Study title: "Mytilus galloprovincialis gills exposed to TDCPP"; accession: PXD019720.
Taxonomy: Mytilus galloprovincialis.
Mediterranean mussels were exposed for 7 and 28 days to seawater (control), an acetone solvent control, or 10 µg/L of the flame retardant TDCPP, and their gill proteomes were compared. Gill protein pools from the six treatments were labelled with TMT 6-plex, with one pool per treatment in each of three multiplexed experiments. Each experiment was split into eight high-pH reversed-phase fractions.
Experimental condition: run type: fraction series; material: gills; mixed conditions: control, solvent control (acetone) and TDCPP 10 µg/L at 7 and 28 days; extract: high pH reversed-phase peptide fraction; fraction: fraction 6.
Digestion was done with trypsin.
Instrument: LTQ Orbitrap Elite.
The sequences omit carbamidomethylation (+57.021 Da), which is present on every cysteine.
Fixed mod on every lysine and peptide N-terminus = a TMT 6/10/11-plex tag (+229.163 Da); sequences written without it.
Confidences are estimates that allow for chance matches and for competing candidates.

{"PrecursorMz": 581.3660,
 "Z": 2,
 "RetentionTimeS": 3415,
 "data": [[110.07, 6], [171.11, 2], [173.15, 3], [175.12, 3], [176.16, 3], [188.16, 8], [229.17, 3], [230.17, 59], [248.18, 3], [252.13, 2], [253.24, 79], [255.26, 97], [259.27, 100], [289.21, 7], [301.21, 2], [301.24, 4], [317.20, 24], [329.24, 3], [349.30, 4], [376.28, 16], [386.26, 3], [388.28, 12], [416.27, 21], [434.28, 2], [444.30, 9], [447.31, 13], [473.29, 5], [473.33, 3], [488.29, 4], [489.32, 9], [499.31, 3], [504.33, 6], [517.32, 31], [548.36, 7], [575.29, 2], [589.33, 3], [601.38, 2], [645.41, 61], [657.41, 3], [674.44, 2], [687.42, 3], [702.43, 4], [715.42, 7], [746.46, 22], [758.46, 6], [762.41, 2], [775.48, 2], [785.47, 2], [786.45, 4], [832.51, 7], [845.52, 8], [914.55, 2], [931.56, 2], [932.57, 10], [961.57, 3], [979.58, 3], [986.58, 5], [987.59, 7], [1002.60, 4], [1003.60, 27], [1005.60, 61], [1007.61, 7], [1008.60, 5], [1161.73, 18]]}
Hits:
1. SVTPTAK	confident
Modifications: only the fixed ones; Calculated monoisotopic mass: 1160.7171 Da; Matched intensity: 39%; Protein match: Antigen KI-67 (MGAL_10B066930, A0A8B6CXX8); Location: 329-335; Protein's organism: Mytilus galloprovincialis; Precursor neutral mass: 1160.717 Da
Peak assignments: 230.17 is whole tag | 289.21 is a1 | 317.20 is b1 | 376.28 is y1 | 388.28 is a2 | 416.27 is b2 | 447.31 is y2 | 489.32 is a3 | 499.31 is b3-H2O | 517.32 is b3 | 548.36 is y3 | 645.41 is y4 | 687.42 is a5 | 715.42 is b5 | 746.46 is y5 | 758.46 is a6 | 786.45 is b6 | 845.52 is y6 | 1161.73 is precursor